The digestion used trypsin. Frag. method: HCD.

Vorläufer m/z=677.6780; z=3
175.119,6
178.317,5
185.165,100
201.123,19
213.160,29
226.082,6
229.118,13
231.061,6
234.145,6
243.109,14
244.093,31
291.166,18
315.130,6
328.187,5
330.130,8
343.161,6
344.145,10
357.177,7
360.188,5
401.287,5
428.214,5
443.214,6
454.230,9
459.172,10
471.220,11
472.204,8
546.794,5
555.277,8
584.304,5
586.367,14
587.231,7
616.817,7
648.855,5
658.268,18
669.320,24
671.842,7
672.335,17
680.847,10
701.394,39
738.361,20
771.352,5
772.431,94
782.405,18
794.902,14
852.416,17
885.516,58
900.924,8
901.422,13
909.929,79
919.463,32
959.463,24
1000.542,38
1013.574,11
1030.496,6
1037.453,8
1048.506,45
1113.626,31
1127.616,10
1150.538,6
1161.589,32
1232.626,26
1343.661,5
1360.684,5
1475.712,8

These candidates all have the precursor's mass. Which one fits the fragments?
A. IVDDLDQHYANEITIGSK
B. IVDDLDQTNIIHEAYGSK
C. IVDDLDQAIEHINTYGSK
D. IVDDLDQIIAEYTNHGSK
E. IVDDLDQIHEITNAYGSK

C - IVDDLDQAIEHINTYGSK.

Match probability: 90%
Fragment ions:
  185.165 a2
  201.123 internal DL-CO
  213.160 b2
  229.118 internal DL
  231.061 internal DD
  234.145 y2
  244.093 internal DQ
  291.166 y3
  315.130 internal DQA
  328.187 b3
  330.130 internal VDD
  344.145 internal DDL
  357.177 internal LDQ
  428.214 internal LDQA
  443.214 b4
  454.230 y4
  459.172 internal DDLD
  472.204 internal DLDQ
  555.277 y5
  616.817 y11(2+)
  669.320 y6
  671.842 y12-H2O(2+)
  672.335 y12-NH3(2+)
  680.847 y12(2+)
  738.361 y13(2+)
  782.405 y7
  794.902 y14(2+)
  852.416 y15(2+)
  900.924 y16-H2O(2+)
  901.422 y16-NH3(2+)
  909.929 y16(2+)
  919.463 y8
  959.463 y17(2+)
  1030.496 y9-H2O
  1048.506 y9
  1161.589 y10
  1232.626 y11
  1343.661 y12-NH3
  1360.684 y12
  1475.712 y13